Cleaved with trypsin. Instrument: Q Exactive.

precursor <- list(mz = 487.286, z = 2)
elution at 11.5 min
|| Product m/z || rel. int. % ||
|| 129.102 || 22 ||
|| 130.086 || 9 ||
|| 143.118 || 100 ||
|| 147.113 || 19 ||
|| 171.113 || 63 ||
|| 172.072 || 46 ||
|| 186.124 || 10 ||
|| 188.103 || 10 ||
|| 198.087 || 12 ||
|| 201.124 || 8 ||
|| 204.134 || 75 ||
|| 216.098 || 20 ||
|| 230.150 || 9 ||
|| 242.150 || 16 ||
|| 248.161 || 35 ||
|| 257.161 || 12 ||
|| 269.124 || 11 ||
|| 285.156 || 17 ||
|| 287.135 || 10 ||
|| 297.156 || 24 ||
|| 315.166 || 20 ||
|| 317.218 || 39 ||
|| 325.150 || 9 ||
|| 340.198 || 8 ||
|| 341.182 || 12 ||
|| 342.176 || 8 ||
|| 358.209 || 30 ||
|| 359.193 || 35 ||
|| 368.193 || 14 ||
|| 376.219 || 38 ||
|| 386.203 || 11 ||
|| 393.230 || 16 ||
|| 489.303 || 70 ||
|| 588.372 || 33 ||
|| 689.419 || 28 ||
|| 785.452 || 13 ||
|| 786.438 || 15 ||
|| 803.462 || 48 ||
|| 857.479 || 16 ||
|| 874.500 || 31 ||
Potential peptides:
  VANTVIQTK	almost certain
Elemental formula: C42H76N12O14
Monoisotopic mass: 972.5604 Da
Neutral mass: 972.557 Da
Order not shown by the fragments: none
What each peak is: {"y1-H2O": 129.102, "y1-NH3": 130.086, "a2": 143.118, "y1": 147.113, "b2": 171.113, "int. NT-CO": 188.103, "int. NT-H2O": 198.087, "int. TV": 201.124, "int. NT": 216.098, "y2-H2O": 230.150, "int. IQ": 242.150, "y2": 248.161, "a3": 257.161, "int. ANT-H2O": 269.124, "b3": 285.156, "int. ANT": 287.135, "int. NTV-H2O": 297.156, "int. NTV": 315.166, "y3-H2O": 358.209, "y3-NH3": 359.193, "b4-H2O": 368.193, "y3": 376.219, "b4": 386.203, "y7-H2O^2": 393.230, "y4": 489.303, "y5": 588.372, "y6": 689.419, "y7-H2O": 785.452, "y7-NH3": 786.438, "y7": 803.462, "y8-NH3": 857.479, "y8": 874.500}